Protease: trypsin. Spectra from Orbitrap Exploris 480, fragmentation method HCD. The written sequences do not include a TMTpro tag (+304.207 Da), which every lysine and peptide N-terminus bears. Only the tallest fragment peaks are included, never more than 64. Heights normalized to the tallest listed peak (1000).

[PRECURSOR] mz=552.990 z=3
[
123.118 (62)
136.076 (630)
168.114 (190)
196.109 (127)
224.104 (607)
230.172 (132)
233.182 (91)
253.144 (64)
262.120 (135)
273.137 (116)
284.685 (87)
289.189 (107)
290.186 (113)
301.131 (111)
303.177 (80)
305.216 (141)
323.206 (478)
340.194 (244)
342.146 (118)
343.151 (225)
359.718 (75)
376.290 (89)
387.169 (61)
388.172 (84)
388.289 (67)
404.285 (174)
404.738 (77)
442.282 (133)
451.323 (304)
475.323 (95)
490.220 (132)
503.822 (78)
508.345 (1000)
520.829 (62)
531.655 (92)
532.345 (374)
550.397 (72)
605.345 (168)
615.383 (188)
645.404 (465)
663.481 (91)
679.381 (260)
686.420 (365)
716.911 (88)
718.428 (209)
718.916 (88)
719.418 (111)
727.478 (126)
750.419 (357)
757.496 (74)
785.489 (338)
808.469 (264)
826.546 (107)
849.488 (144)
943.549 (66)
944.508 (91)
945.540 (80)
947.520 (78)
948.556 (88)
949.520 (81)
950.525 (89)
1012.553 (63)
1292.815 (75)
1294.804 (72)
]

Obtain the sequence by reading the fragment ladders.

Neutral precursor mass: 1655.948 Da, from m/z 552.990 at charge 3+.

y ladder, read from the C-terminal end, beginning with water plus a proton (19.018):
y1 451.323: +432.305 = K(+304.21)
y2 508.345: +57.022 = G
y3 645.404: +137.059 = H
y4 808.469: +163.065 = Y
Final y -> MH+: 848.49 = residues left unassigned

b series, N-terminal end first, starting from the mass of a proton (1.007):
b1 404.285: +403.278 = V with the terminal +304.21
b2 475.323: +71.038 = A
b3 532.345: +57.022 = G
b4 679.381: +147.036 = M(+15.99)
b5 750.419: +71.038 = A
b6 849.488: +99.069 = V
b7 1012.553: +163.065 = Y
Subtract the last b ion from the whole peptide (MH+, less water): 626.39 = residues left unassigned

The peptide VAGM(ox)AVYHGK is the match, with a theoretical mass of 1655.931 Da.

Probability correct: 0.99
Fragment matches:
* 451.323 = y1
* 508.345 = y2
* 645.404 = y3
* 323.206 = y3++
* 808.469 = y4
* 404.738 = y4++
* 404.285 = b1
* 475.323 = b2
* 532.345 = b3
* 679.381 = b4
* 750.419 = b5
* 849.488 = b6
* 1012.553 = b7
* 615.383 = b4-CH4SO
* 686.420 = b5-CH4SO
* 785.489 = b6-CH4SO
* 948.556 = b7-CH4SO
* 376.290 = a1
* 531.655 = p-CH4SO+++
* 273.137 = int(YH-CO)
* 301.131 = int(YH)
* 136.076 = imm. Y
* 305.216 = cleaved tag